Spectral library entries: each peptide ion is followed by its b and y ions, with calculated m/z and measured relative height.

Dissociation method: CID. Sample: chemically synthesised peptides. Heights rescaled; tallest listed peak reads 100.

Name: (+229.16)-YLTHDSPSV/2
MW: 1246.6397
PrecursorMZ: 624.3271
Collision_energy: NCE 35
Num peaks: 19
205.118 4 y(2)
302.171 43 y(3)
372.716 3 b(4)++
389.203 11 y(4)
393.234 9 b(1)
428.214 1 y(8)++
430.229 21 b(5)++
473.745 54 b(6)++
504.230 3 y(5)
506.318 11 b(2)
522.272 31 b(7)++
565.788 63 b(8)++
607.365 23 b(3)
641.289 4 y(6)
742.337 9 y(7)
744.424 13 b(4)
855.421 3 y(8)
859.451 36 b(5)
946.483 100 b(6)

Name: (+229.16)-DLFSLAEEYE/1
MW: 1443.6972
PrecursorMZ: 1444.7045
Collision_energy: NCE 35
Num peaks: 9
458.281 7 b(2)
605.350 24 b(3)
692.382 25 b(4)
805.466 35 b(5)
876.503 49 b(6)
987.431 2 y(8)
1005.545 64 b(7)
1134.588 100 b(8)
1297.651 55 b(9)

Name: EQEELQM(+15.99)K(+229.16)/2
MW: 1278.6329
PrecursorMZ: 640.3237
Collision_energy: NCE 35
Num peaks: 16
258.108 2 b(2)
376.276 79 y(1)
382.731 10 y(4)++
387.151 4 b(3)
447.252 16 y(5)++
511.773 26 y(6)++
516.194 8 b(4)
523.311 100 y(2)
575.802 12 y(7)++
629.278 24 b(5)
651.370 95 y(3)
757.336 11 b(6)
764.454 44 y(4)
893.496 16 y(5)
904.372 12 b(7)
1022.539 16 y(6)